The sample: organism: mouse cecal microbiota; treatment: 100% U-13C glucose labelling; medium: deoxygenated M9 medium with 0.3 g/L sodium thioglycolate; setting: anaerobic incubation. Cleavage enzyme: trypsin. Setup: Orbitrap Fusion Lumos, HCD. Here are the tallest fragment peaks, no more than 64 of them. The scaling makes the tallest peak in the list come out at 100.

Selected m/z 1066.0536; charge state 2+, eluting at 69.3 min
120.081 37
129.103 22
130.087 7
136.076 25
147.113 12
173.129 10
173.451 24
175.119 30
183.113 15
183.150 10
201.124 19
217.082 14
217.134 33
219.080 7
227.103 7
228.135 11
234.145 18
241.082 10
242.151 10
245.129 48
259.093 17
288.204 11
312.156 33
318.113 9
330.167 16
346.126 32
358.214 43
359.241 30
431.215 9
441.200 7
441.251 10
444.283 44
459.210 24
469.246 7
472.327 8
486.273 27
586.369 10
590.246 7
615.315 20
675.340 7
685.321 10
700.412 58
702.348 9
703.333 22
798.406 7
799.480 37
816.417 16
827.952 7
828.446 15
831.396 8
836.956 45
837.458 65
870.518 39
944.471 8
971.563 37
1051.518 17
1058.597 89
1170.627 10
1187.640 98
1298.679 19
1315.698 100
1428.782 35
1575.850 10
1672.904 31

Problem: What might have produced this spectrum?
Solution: {"ISEEPFLQESTAVNNLALR": "99%"}

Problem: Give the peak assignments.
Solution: 120.081 (immonium F); 173.129 (a2); 175.119 (y1); 183.113 (b2-H2O); 201.124 (b2); 217.082 (int SE); 217.134 (int PF-CO); 227.103 (int EP); 228.135 (int NL); 241.082 (int EE-H2O); 242.151 (int LQ); 245.129 (int PF); 259.093 (int EE); 288.204 (y2); 312.156 (b3-H2O); 330.167 (b3); 346.126 (int SEE); 358.214 (int PFL); 359.241 (y3); 431.215 (a4); 441.200 (b4-H2O); 459.210 (b4); 472.327 (y4); 486.273 (int PFLQ); 586.369 (y5); 615.315 (int PFLQE); 675.340 (a6); 685.321 (b6-H2O); 700.412 (y6); 702.348 (int PFLQES); 703.333 (b6); 798.406 (b7-H2O); 799.480 (y7); 816.417 (b7); 827.952 (y15-H2O++); 828.446 (y15-NH3++); 836.956 (y15++); 837.458 (y15++ M+1); 870.518 (y8); 944.471 (b8); 971.563 (y9); 1058.597 (y10); 1187.640 (y11); 1298.679 (y12-NH3); 1315.698 (y12); 1428.782 (y13); 1575.850 (y14); 1672.904 (y15)

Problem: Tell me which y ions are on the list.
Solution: y1, y2, y3, y4, y5, y6, y7, y8, y9, y10, y11, y12, y13, y14 and y15.